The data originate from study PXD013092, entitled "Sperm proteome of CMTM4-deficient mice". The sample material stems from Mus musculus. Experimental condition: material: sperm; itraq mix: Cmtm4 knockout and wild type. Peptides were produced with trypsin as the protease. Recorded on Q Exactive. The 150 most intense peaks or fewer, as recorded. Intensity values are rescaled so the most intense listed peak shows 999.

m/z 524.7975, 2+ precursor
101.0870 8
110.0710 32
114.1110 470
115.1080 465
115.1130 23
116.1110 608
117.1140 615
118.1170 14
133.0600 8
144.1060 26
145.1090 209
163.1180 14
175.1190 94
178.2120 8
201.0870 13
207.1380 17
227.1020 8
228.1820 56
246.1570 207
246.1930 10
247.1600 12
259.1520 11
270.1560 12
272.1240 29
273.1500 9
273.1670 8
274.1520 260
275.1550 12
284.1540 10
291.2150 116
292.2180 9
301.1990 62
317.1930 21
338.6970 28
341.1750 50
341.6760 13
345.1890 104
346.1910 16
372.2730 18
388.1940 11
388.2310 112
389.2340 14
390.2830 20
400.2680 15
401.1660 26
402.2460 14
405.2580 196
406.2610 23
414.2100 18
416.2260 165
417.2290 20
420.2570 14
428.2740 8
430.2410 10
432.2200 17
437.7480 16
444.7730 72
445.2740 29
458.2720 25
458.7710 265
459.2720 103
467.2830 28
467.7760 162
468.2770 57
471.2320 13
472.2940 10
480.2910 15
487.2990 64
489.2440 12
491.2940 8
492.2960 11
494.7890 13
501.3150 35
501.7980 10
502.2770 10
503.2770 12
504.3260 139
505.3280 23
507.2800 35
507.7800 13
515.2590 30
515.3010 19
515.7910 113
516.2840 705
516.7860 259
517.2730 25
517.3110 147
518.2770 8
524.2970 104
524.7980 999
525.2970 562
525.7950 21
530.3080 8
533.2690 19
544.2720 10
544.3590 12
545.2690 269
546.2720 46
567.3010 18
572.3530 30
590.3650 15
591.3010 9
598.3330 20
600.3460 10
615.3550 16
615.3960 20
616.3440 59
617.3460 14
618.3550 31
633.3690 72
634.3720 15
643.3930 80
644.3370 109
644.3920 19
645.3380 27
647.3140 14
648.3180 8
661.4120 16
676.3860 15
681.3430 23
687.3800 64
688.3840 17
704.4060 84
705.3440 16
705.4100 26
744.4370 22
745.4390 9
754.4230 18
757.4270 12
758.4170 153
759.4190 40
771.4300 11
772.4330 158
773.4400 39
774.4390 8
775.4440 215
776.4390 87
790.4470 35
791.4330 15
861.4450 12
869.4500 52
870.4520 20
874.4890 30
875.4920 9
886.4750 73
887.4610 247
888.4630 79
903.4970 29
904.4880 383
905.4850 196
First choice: (itraq4)-EAAEVK(itraq4)N 99%
Chemical formula: C39[13C]6H77N11[15N]2O15; Bond coverage: 6 of 6; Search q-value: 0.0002; Source protein: Mitochondrial proton/calcium exchanger protein (Letm1, Q9Z2I0); Protein positions: 732-738; Species: Mus musculus
Assignments:
| m/z | ion |
|---|---|
| 133.06 | y1 |
| 405.26 | y2 |
| 504.33 | y3 |
| 633.37 | y4 |
| 704.41 | y5 |
| 775.44 | y6 |
| 274.15 | b1 |
| 345.19 | b2 |
| 416.23 | b3 |
| 545.27 | b4 |
| 644.34 | b5 |
| 458.77 | b6++ |
| 487.30 | y3-NH3 |
| 615.36 | y4-H2O |
| 616.34 | y4-NH3 |
| 687.38 | y5-NH3 |
| 757.43 | y6-H2O |
| 758.42 | y6-NH3 |
| 246.16 | a1 |
| 517.27 | a4 |
| 515.79 | precursor-H2O++ |
| 516.28 | precursor-NH3++ |
| 524.80 | precursor++ |
| 201.09 | AE internal |
| 272.12 | AAE internal |
| 372.27 | VK(itraq4) internal |
| 501.32 | EVK(itraq4) internal |
| 572.35 | AEVK(itraq4) internal |
| 145.11 | cleaved tag |
| 114.11 | reporter ion |
| 115.11 | reporter ion |
| 115.11 | reporter ion |
| 116.11 | reporter ion |
| 117.11 | reporter ion |
| 118.12 | reporter ion 13C |
| 247.16 | a1 13C |
| 275.16 | b1 13C |
| 346.19 | b2 13C |
| 406.26 | y2 13C |
| 417.23 | b3 13C |
| 459.27 | b6++ 13C |
| 505.33 | y3 13C |
| 516.79 | precursor-NH3++ 13C |
| 518.28 | a4 13C |
| 525.30 | precursor++ 13C |
| 525.80 | precursor++ 13C2 |
| 546.27 | b4 13C |
| 617.35 | y4-NH3 13C |
| 634.37 | y4 13C |
| 645.34 | b5 13C |
| 688.38 | y5-NH3 13C |
| 705.41 | y5 13C |
| 759.42 | y6-NH3 13C |